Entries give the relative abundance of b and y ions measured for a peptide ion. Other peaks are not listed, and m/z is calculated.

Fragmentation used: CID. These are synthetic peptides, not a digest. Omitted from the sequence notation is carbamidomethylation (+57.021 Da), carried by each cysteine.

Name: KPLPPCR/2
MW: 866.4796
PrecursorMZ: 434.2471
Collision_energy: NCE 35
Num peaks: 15
175.119 13 y1
218.650 1 b4++
226.155 12 b2
265.131 13 y4++
267.176 4 b5++
321.673 28 y5++
335.150 3 y2
339.239 17 b3
347.191 5 b6++
370.200 31 y6++
436.292 1 b4
529.255 100 y4
642.339 21 y5
693.375 7 b6
739.392 40 y6

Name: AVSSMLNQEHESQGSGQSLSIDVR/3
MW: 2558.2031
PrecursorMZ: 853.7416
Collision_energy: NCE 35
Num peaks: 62
251.653 1 y4++
258.145 1 b3
274.187 29 y2
295.169 1 y5++
345.177 1 b4
389.214 23 y3
395.227 1 y7++
459.256 2 y8++
476.217 3 b5
487.767 1 y9++
502.298 18 y4
531.283 3 y10++
549.256 1 b10++
559.794 11 y11++
589.301 93 b6
589.330 93 y5
613.777 4 b11++
623.823 6 y12++
657.293 4 b12++
667.339 2 y13++
702.414 43 y6
703.344 22 b7
721.322 21 b13++
731.860 3 y14++
749.833 16 b14++
789.446 68 y7
793.349 33 b15++
800.390 14 y15++
821.860 15 b16++
831.403 6 b8
864.911 3 y16++
885.889 48 b17++
917.505 18 y8
929.405 33 b18++
960.445 5 b9
974.527 44 y9
985.947 100 b19++
985.962 100 y18++
1029.463 33 b20++
1042.504 55 y19++
1061.559 12 y10
1086.005 26 b21++
1097.504 2 b10
1108.024 17 y20++
1118.580 35 y11
1143.519 40 b22++
1151.540 17 y21++
1193.053 24 b23++
1195.056 64 y22++
1226.547 4 b11
1244.590 1 y23++
1246.639 3 y12
1313.579 11 b12
1333.671 1 y13
1441.638 17 b13
1462.713 1 y14
1498.659 3 b14
1585.691 4 b15
1599.772 1 y15
1642.713 2 b16
1770.771 1 b17
1857.803 1 b18

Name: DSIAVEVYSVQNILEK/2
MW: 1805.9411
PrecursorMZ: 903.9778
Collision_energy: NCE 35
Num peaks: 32
276.155 6 y2
316.150 5 b3
387.187 6 b4
389.239 28 y3
486.256 12 b5
502.324 12 y4
547.298 1 y9++
615.298 16 b6
616.366 57 y5
661.354 4 y11++
710.888 2 y12++
714.367 32 b7
744.425 78 y6
746.406 3 y13++
802.948 5 y14++
843.493 32 y7
846.464 2 y15++
877.430 50 b8
930.525 95 y8
964.462 16 b9
1063.531 14 b10
1093.589 100 y9
1191.589 15 b11
1192.657 38 y10
1305.632 12 b12
1321.700 52 y11
1418.716 38 b13
1420.768 13 y12
1491.805 5 y13
1531.800 23 b14
1604.889 1 y14
1660.843 19 b15

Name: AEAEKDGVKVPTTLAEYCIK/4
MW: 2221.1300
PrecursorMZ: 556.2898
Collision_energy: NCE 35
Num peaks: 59
201.087 6 b2
260.197 1 y2
265.134 1 b5++
272.124 1 b3
292.149 1 y4++
310.163 1 b9+++
343.185 1 b10+++
351.159 1 b7++
356.670 3 y5++
375.536 1 b11+++
392.189 2 y6++
400.693 1 b8++
401.167 1 b4
409.219 1 b12+++
420.228 7 y3
442.902 3 b13+++
448.731 10 y7++
464.740 3 b9++
474.927 63 y12+++
499.255 4 y8++
514.275 2 b10++
529.262 3 b5
562.801 1 b11++
565.299 1 y15+++
583.291 40 y4
598.305 1 y10++
601.644 3 b17+++
607.997 1 y16+++
613.325 6 b12++
644.289 2 b6
651.012 1 y17+++
654.987 22 b18+++
663.849 46 b13++
674.691 10 y18+++
692.682 6 b19+++
701.310 1 b7
712.333 58 y5
717.705 1 y19+++
720.391 100 b14++
755.909 29 b15++
761.421 1 y13++
783.371 46 y6
800.378 5 b8
820.430 12 b16++
847.445 1 y15++
896.455 2 y7
901.962 1 b17++
911.493 1 y16++
928.473 1 b9
976.014 1 y17++
981.977 5 b18++
997.502 1 y8
1011.532 1 y18++
1027.542 1 b10
1038.520 1 b19++
1076.054 1 y19++
1098.550 1 y9
1294.671 1 y11
1439.774 1 b14

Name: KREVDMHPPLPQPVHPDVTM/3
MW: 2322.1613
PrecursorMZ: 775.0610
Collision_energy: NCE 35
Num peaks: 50
251.106 1 y2
257.161 1 b4++
285.203 1 b2
350.160 1 y6++
350.174 1 y3
380.195 1 b6++
399.694 1 y7++
414.246 2 b3
448.221 1 y8++
448.724 7 b7++
465.201 1 y4
497.250 8 b8++
512.250 1 y9++
513.314 1 b4
545.777 2 b9++
560.776 1 y10++
562.254 26 y5
602.319 19 b10++
617.318 3 y11++
628.341 51 b5
650.845 2 b11++
699.313 8 y6
714.371 100 y13++
714.874 100 b12++
759.382 3 b6
763.401 3 b13++
782.901 1 y14++
812.935 19 b14++
848.421 42 y15++
881.464 98 b15++
895.434 8 y8
896.441 70 b7
905.934 1 y16++
955.469 1 y17++
987.504 5 b17++
993.493 1 b8
1019.990 1 y18++
1023.493 1 y9
1037.039 3 b18++
1087.562 1 b19++
1090.546 1 b9
1120.546 16 y10
1203.630 3 b10
1233.630 2 y11
1300.683 1 b11
1330.682 5 y12
1427.735 6 y13
1428.742 3 b12
1564.794 1 y14
1624.863 1 b14